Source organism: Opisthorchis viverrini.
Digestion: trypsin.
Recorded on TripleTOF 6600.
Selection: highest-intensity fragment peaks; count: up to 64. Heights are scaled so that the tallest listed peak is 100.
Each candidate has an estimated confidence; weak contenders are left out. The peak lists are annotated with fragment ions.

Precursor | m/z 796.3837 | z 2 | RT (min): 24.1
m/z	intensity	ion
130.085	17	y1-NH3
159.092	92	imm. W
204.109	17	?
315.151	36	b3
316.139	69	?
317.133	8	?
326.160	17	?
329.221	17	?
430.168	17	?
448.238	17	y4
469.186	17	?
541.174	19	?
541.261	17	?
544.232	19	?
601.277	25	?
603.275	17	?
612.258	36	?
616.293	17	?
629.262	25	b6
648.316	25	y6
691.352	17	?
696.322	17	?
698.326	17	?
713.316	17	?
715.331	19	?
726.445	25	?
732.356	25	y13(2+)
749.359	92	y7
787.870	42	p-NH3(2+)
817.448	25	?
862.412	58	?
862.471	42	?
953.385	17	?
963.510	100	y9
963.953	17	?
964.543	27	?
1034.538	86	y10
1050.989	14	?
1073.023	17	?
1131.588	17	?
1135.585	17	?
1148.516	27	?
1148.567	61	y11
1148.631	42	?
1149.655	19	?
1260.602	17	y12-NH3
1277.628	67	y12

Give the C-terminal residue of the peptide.
It is lysine (K).

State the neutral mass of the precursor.
Evaluating 2 × (m/z − 1.00728) gives 1590.753 Da.

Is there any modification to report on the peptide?
No, none.

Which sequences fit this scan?
GAWENATITAEEATK
Match probability: 0.99

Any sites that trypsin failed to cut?
Zero missed sites.

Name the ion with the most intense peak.
m/z 963.510 is assigned as y9, that is, the last 9 residues (TITAEEATK), charge 1+.

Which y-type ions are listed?
y4, y6, y7, y9, y10, y11, y12 and y13.

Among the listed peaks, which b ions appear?
b3 and b6.